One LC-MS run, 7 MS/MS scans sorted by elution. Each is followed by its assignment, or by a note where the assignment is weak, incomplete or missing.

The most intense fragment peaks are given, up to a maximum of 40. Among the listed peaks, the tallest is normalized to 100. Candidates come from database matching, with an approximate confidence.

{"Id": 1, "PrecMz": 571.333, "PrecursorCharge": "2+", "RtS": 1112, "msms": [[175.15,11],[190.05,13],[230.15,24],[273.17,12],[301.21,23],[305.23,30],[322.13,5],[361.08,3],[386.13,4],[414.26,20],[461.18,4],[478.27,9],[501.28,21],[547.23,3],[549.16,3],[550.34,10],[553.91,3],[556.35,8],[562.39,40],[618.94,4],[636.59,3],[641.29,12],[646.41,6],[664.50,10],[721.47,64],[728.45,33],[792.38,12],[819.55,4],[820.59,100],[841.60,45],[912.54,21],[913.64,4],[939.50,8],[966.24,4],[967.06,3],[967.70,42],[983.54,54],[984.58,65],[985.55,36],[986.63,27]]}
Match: [+229.1629]-ALSYGVFR [high, 99%]
Elemental formula: C51[13C]4H85N12[15N]O13; Matched intensity: 62%; Cleavages seen: 7 of 7; From protein: Hypoxia up-regulated protein 1 (HYOU1, Q9Y4L1); Location: 210-217; Neutral mass: 1140.651 Da
Assigned peaks: 175.15: y1+; 273.17: a1+; 301.21: b1+; 305.23: y2-NH3+; 322.13: y2+; 414.26: b2+; 461.18: y4-NH3+; 478.27: y4+; 501.28: b3+; 562.39: p-H2O++; 636.59: a4+; 641.29: y5+; 646.41: b4-H2O+; 664.50: b4+; 721.47: b5+; 728.45: y6+; 820.59: b6+; 841.60: y7+; 939.50: a7+; 967.70: b7+

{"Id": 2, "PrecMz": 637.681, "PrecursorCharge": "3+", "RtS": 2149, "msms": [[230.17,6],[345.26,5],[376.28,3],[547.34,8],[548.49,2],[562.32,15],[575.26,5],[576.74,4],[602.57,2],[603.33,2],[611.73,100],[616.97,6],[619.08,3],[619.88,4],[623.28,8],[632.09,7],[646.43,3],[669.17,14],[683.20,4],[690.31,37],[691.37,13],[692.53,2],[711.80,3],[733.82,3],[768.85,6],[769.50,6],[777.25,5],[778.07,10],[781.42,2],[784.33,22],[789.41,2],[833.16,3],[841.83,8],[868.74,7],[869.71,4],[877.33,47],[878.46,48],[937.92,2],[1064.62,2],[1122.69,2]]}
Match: no peptide assigned
Neutral mass: 1910.021 Da

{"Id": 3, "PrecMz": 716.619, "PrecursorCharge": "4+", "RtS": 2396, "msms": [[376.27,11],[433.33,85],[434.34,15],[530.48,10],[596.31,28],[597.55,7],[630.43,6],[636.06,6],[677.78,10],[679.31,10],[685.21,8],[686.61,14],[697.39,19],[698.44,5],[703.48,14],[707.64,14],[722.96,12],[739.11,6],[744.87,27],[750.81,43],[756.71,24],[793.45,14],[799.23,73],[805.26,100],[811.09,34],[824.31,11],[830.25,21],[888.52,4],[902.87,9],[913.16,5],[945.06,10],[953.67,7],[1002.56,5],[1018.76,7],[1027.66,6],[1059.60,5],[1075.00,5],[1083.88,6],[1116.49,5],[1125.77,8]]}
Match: [+229.1629]-GVVSMANNGPNTN[+0.9840]GSQFFITYGK[+229.1629] selected as M+1 [medium, 65%]; or [+229.1629]-GVVSMANNGPN[+0.9840]TNGSQFFITYGK[+229.1629] selected as M+1 [very low, 15%]; or other [very low, 20%]
Neutral mass: 2862.447 Da (M+1 peak)
Assigned peaks, taking the likeliest candidate: 376.27: y1+; 433.33: y2+; 434.34: y2+ isotope; 530.48: b9++; 596.31: y3+; 636.06: b11++; 679.31: y4-H2O+; 686.61: b12++; 697.39: y4+; 698.44: y4+ isotope; 703.48: b5+; 793.45: y5-NH3+; 888.52: b7+; 902.87: y14++; 953.67: b17++; 1002.56: b8+; 1059.60: b9+

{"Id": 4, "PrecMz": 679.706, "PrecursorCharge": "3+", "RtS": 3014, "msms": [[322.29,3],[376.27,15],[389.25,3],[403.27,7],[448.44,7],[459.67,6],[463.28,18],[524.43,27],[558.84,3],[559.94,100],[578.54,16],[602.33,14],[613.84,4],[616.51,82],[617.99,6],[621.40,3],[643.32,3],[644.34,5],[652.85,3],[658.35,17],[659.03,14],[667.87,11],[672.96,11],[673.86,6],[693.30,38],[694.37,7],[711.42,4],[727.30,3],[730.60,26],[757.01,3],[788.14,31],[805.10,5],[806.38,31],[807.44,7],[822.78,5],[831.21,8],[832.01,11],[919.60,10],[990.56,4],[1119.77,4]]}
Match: [+229.1629]-FGFSHLEALLDDSK[+229.1629] [high, 99%]
Elemental formula: C88[13C]8H147N19[15N]2O27; Matched intensity: 71%; Cleavages seen: 8 of 13; From protein: Ubiquitin thioesterase OTUB1 (OTUB1, Q96FW1); Location: 96-109; Neutral mass: 2036.096 Da
Assigned peaks: 376.27: y1+; 403.27: b5++; 463.28: y2+; 524.43: b7++; 559.94: b8++; 616.51: b9++; 672.96: b10++; 693.30: y4+; 694.37: y4+ isotope; 730.60: b11++; 788.14: b12++; 806.38: y5+; 807.44: y5+ isotope; 919.60: y6+; 990.56: y7+

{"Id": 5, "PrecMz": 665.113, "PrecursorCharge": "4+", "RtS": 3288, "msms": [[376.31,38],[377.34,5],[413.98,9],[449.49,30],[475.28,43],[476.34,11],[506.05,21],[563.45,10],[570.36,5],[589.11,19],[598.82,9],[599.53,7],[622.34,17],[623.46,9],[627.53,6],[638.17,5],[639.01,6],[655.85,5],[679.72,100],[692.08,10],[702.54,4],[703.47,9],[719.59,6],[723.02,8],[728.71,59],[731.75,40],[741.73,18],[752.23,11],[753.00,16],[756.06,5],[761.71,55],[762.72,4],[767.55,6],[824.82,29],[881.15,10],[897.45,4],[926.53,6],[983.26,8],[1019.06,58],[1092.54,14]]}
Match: [+229.1629]-NIIQQAIDAGEVPSYNAFVK[+229.1629] with a sodium ion in place of a proton (+21.982 Da) (unlocalised) [low, 40%]; or other [low, 60%]
Neutral mass: 2656.423 Da
Assigned peaks: 376.31: y1+; 377.34: y1+ isotope; 413.98: b5++; 449.49: b6++; 475.28: y2+; 476.34: y2+ isotope; 506.05: b7++; 563.45: b8++; 570.36: b3+; 598.82: b9++; 622.34: y3+; 731.75: y11++; 752.23: b12++; 824.82: y13++; 881.15: y14++; 897.45: b6+; 983.26: b16++

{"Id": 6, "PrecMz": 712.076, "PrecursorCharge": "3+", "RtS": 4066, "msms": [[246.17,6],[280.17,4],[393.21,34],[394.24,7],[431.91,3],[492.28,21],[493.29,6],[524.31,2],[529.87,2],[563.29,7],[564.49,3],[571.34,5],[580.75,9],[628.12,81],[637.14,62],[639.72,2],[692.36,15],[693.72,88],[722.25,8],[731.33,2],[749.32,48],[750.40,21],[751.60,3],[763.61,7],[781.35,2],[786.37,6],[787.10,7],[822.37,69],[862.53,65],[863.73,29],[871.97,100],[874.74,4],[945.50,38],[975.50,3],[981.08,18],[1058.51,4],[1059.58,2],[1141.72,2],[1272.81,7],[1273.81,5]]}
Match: [+229.1629]-ALEYGVPVTLIGEAVFAR [high, 99%]
Elemental formula: C97[13C]4H161N22[15N]O27; Matched intensity: 86%; Cleavages seen: 7 of 17; From protein: 6-phosphogluconate dehydrogenase, decarboxylating (PGD, P52209); Location: 271-288; Neutral mass: 2133.206 Da
Assigned peaks: 246.17: y2+; 393.21: y3+; 394.24: y3+ isotope; 492.28: y4+; 493.29: y4+ isotope; 563.29: y5+; 564.49: y5+ isotope; 571.34: b9-H2O++; 580.75: b9++; 628.12: b10-H2O++ or y12-H2O++; 637.14: y12++ or b10++; 692.36: y6+; 693.72: b11++; 731.33: y7-H2O+; 749.32: y7+; 750.40: y7+ isotope; 786.37: b13++; 822.37: b14++; 862.53: y8+ or b6+; 871.97: b15++; 945.50: b16++; 975.50: y9+; 1141.72: b9-H2O+

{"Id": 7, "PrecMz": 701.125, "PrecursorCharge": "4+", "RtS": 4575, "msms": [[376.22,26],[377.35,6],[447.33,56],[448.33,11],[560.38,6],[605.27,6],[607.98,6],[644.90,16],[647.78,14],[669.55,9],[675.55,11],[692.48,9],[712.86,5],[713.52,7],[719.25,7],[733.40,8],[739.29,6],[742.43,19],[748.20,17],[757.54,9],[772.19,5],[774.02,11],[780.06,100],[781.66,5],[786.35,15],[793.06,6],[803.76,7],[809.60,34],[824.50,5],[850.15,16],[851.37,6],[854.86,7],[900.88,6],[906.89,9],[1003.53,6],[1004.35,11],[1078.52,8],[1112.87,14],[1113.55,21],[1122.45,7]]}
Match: [+229.1629]-YAPTEAQLNAVDALIDSMSLAK[+229.1629] + a sodium ion in place of a proton (+21.982 Da) (site open) [low, 40%]; or other [low, 60%]
Neutral mass: 2800.471 Da
Assigned peaks: 376.22: y1+; 377.35: y1+ isotope; 447.33: y2+; 448.33: y2+ isotope; 560.38: y3+; 644.90: b10++; 757.54: y12++; 793.06: y13++; 850.15: y14++; 854.86: b14++; 906.89: y15++; 1003.53: b17-H2O++; 1078.52: b18++

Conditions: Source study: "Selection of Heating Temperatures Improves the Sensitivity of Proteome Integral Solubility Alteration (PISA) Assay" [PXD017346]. Species sampled: Homo sapiens. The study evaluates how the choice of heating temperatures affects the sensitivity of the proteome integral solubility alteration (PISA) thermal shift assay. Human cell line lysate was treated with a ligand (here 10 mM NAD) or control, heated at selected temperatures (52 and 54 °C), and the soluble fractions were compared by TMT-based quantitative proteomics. The protein sample was treated with trypsin for digestion. Which instrument and fragmentation? Orbitrap Fusion and CID. Fragments were measured at unit resolution, so match them within 0.5 m/z.